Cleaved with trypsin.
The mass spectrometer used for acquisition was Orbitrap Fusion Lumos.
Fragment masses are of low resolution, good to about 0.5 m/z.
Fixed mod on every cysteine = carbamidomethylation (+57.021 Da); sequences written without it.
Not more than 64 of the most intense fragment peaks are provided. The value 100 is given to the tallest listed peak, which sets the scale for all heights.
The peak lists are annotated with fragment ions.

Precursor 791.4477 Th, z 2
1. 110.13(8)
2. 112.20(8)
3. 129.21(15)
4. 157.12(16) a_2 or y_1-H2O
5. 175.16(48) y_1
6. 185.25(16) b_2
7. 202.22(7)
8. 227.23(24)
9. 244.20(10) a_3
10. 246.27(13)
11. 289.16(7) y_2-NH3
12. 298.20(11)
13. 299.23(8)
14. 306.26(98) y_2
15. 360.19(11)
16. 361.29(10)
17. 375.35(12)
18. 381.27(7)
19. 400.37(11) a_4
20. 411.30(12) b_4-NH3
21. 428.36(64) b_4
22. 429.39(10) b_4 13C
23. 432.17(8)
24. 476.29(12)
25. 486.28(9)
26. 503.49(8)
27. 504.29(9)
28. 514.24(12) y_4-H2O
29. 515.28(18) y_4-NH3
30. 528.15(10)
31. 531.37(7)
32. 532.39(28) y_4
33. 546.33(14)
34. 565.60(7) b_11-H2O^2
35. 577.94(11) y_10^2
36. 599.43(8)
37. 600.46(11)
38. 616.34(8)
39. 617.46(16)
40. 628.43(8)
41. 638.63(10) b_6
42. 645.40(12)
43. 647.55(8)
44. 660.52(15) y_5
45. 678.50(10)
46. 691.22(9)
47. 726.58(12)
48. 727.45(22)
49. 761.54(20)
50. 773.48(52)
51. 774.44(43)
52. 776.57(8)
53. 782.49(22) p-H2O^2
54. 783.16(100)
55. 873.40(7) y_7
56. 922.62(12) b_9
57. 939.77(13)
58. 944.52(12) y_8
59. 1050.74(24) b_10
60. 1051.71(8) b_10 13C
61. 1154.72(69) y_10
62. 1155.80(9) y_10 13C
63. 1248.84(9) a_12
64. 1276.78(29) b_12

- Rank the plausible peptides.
  1. LASRPLAVNKPEMR (highly likely)
2. LASRPLVANKPEMR (less likely)

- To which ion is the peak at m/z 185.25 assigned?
  m/z 185.25 = b_2; the first 2 residues (LA), charge 1+.